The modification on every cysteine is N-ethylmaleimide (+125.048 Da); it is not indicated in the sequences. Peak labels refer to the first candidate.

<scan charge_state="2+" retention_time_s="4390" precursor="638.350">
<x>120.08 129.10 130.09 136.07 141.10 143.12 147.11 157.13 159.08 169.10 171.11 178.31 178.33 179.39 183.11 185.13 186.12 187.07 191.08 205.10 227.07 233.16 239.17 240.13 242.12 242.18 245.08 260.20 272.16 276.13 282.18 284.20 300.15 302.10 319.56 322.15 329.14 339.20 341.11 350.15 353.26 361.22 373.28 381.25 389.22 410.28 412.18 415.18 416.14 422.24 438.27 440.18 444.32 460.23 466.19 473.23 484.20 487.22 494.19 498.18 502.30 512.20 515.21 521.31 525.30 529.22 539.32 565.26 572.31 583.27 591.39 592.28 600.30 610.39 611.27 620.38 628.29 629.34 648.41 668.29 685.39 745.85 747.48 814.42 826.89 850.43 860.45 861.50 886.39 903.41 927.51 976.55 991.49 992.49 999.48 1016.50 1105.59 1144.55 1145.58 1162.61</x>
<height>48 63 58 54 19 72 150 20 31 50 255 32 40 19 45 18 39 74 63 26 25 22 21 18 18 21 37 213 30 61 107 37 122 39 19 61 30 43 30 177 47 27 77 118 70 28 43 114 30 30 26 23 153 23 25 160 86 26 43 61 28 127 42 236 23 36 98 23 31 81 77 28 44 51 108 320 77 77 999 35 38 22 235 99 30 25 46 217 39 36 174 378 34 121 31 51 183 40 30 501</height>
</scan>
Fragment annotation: 120.08 (imm F); 129.10 (y1-18); 130.09 (y1-17); 143.12 (a2); 147.11 (y1); 157.13 (int AL-28); 159.08 (int GE-28); 171.11 (b2); 185.13 (int AL); 187.07 (int GE); 205.10 (int GF); 227.07 (int ED-18); 242.18 (y2-18); 245.08 (int ED); 260.20 (y2); 272.16 (a3); 276.13 (int GFA); 300.15 (b3); 302.10 (int GED); 329.14 (int DNV); 373.28 (y3); 389.22 (int GFAL); 415.18 (b4); 416.14 (int GEDN); 444.32 (y4); 512.20 (b5-17); 529.22 (b5); 591.39 (y5); 600.30 (a6); 611.27 (b6-17); 628.29 (b6); 629.34 (p-18^2); 648.41 (y6); 668.29 (b7-17); 747.48 (y7); 861.50 (y8); 886.39 (b9-17); 903.41 (b9); 976.55 (y9); 999.48 (b10-17); 1016.50 (b10); 1105.59 (y10); 1145.58 (y11-17); 1162.61 (y11)
Top hit: LGEDNVGFALLK
Match probability: 0.99
Calculated monoisotopic mass: 1274.6871 Da | Share of listed intensity explained: 61% | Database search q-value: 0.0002 | Neutral mass: 1274.685 Da

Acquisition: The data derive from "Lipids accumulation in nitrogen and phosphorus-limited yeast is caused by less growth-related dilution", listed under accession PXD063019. Species listed for the study: Yarrowia lipolytica and Rhodotorula toruloides. Recorded for this sample: strain: IFO0880; material: cells; method: label-free data-dependent acquisition, Orbitrap Fusion Lumos. The proteins were cleaved with trypsin. Precursors were fragmented using HCD.